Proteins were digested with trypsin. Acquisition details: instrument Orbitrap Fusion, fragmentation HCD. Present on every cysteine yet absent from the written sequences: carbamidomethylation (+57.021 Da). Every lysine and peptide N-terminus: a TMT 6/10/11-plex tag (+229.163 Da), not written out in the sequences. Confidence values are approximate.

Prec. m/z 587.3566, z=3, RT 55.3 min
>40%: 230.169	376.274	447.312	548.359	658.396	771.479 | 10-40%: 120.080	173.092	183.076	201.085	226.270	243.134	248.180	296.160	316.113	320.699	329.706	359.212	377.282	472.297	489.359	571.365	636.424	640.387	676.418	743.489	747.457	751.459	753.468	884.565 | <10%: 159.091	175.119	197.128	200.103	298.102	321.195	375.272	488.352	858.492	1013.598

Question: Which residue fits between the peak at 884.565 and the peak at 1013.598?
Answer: With a residue mass of 129.043, glutamate (E) matches the gap of 129.033.

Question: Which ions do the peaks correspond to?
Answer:
y1: 376.27
y2: 447.31
y3: 548.36
y4: 676.42
y5: 747.46
b1: 359.21
b2: 472.30
b3: 571.37
b4: 658.40
b5: 771.48
b6: 884.57
b7: 1013.60
y4-H2O++: 329.71
y6-H2O: 858.49
b4-H2O: 640.39
b5-H2O: 753.47
a5: 743.49
int. TA: 173.09
int. EA-H2O: 183.08
int. AQ: 200.10
int. EA: 201.09
int. IE: 243.13
cleaved tag: 230.17

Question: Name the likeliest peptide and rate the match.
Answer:
#1 EIVSLIEAQTAK [0.99]

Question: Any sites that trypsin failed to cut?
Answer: Missed cleavages: none.